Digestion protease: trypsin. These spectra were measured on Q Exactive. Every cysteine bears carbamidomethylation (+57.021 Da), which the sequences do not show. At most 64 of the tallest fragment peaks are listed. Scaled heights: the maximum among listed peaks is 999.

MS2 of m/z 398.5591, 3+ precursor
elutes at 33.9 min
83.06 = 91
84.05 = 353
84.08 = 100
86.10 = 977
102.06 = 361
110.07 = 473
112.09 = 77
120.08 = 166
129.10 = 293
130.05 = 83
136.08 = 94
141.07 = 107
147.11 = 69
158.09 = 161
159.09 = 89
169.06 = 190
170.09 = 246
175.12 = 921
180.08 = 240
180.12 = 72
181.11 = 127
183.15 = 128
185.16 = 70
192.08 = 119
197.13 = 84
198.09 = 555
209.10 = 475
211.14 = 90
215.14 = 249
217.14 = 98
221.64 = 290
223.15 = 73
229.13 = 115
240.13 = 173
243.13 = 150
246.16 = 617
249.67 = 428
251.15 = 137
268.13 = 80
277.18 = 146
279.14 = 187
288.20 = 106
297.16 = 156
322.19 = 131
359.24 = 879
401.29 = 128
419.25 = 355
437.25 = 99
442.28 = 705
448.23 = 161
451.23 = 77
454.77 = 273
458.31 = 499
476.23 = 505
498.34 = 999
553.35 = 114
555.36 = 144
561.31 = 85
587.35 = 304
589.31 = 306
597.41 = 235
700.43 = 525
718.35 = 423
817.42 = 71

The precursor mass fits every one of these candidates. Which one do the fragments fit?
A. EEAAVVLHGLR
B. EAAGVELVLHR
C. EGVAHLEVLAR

Answer: C
Ion matches (b and y): 2 for A, 1 for B and 9 for C.

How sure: almost certain
Peak identities: imm L/I = 86.10; y_1 = 175.12; y_3 = 359.24; y_2 = 246.16; y_6 = 700.43; b_5-H2O = 476.23; y_4 = 458.31; int. AH = 209.10; imm H = 110.07; b_7-H2O = 718.35; a_1 = 102.06; y_7(2+) = 419.25; imm E-H2O = 84.05; b_6-H2O = 589.31; y_5 = 587.35; y_8(2+) = 454.77; int. LE-CO = 215.14; b_2-H2O = 169.06; y_1-NH3 = 158.09; int. LE = 243.13; int. HL = 251.15; int. AHL = 322.19; int. AH-CO = 181.11; y_2-NH3 = 229.13; b_3-H2O = 268.13; int. AHLE = 451.23; imm R-NH3 = 112.09; int. HL-CO = 223.15; y_3(2+) = 180.12; b_8-H2O = 817.42